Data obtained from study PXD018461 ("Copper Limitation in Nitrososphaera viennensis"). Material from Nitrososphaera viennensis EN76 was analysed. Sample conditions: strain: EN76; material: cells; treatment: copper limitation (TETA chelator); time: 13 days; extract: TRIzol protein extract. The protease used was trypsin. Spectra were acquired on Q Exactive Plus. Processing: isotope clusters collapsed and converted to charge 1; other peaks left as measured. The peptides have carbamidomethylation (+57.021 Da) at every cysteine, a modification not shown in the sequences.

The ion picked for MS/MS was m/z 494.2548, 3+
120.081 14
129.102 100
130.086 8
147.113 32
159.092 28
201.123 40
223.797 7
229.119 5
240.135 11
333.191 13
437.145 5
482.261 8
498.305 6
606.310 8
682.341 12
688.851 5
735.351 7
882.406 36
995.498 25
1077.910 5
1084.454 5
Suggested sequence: VEEKLFECLWK
Confidence: very high
Mods: only the fixed ones
Precursor mass error: -0.4 ppm
Bonds covered: 7 of 10
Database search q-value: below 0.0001
Protein: Putative CPISPR-associated protein Cas7 (cas7-1, A0A060HS64)
Observed mass: 1479.743 Da
Marked peaks: 120.081 [Imm-F], 129.102 [y1-H2O], 130.086 [y1-NH3], 147.113 [y1], 159.092 [Imm-W], 201.123 [a2], 229.119 [b2], 333.191 [y2], 437.145 [FEC internal], 606.310 [y4], 682.341 [y10-H2O++], 735.351 [y5], 882.406 [y6], 995.498 [y7]